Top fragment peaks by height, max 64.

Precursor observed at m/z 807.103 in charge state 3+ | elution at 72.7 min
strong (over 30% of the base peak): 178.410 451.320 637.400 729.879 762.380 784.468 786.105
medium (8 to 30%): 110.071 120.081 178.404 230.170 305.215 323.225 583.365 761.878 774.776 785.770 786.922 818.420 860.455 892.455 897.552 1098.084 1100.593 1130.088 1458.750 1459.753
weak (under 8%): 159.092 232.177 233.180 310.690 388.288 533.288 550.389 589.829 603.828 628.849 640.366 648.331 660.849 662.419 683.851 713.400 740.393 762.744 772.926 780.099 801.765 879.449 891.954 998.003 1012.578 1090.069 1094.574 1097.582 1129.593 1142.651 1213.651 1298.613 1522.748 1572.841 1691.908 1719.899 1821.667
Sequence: [TMTpro]-NREEM[Oxidation]LLNSDIFWK[TMTpro] - confident
Theoretical neutral mass: 2418.2863 Da
Matched intensity: 42%
Species: Homo sapiens
Fragment assignments: 120.081 [immonium F], 159.092 [immonium W], 305.215 [tag ion], 310.690 [y2-NH3 2+], 451.320 [y1], 603.828 [b7 2+], 637.400 [y2], 660.849 [b8 2+], 761.878 [b10 2+], 762.380 [b10 2+ isotope], 784.468 [y3], 785.770 [precursor-CH4SO 3+], 818.420 [b11 2+], 891.954 [b12 2+], 892.455 [b12 2+ isotope], 897.552 [y4], 1012.578 [y5], 1142.651 [b7-CH4SO], 1213.651 [y7], 1458.750 [b10-CH4SO], 1459.753 [b10-CH4SO isotope], 1522.748 [b10]

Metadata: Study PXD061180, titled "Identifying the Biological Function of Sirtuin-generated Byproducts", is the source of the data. Sample organism: Homo sapiens. Conditions of this sample: strain: HCT116; material: cell lysate; extract: soluble fraction after 48-58 °C heat gradient; multiplexed treatments: water control, O-acetyl-ADP-ribose, ADP-ribose, nicotinamide, NAD, AMP (1 mM each). The protein sample was treated with trypsin for digestion. Run on Orbitrap Fusion Lumos, fragmented with HCD.